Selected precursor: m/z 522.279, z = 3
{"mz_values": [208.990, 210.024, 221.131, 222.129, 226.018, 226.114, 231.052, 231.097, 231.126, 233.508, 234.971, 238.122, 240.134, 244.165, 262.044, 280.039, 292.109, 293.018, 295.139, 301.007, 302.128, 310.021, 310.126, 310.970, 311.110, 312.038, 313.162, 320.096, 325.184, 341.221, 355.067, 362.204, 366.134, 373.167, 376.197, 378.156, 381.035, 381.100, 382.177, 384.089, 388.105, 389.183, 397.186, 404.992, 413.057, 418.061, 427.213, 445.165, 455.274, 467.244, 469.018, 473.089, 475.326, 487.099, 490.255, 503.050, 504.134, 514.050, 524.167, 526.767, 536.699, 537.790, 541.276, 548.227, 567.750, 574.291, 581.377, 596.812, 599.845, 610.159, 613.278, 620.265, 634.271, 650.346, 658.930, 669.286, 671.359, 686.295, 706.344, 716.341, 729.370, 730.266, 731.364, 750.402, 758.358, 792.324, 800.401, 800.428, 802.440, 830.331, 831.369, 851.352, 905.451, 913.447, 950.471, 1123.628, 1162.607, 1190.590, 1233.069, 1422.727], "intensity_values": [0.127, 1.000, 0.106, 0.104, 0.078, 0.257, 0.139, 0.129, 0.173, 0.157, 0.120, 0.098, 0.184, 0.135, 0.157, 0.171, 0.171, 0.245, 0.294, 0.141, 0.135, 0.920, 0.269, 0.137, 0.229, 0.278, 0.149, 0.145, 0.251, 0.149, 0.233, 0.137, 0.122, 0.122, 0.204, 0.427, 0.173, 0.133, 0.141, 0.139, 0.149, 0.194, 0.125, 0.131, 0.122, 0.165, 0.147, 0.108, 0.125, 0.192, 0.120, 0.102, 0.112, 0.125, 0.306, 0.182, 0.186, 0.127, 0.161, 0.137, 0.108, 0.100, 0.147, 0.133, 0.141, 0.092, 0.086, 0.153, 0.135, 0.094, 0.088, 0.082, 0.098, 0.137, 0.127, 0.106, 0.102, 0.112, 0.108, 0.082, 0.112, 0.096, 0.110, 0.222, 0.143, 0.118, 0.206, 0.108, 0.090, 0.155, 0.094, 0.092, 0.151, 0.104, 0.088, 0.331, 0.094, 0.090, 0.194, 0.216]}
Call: DVYIPNLTSSISQK
ID confidence: 0.90
Monoisotopic mass: 1563.8144 Da | Explained intensity: 4% | Source protein: Phosphatidate phosphatase APP1 (APP1, P53933) | Position in protein: 41-54 | Observed mass: 1563.815 Da | Order taken from the database: D1-I4, P5-L7, S9-I11, S12-K14
Labelled peaks: 325.184 = y6++, 362.204 = y3+, 537.790 = y10++, 750.402 = y7+

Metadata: Organism(s): Saccharomyces cerevisiae. Conditions of this sample: material: mitochondria. Enzyme: trypsin. The instrument used was impact II. The peak lists were processed by MaxQuant, which moves fragments of known charge to their 1+ m/z.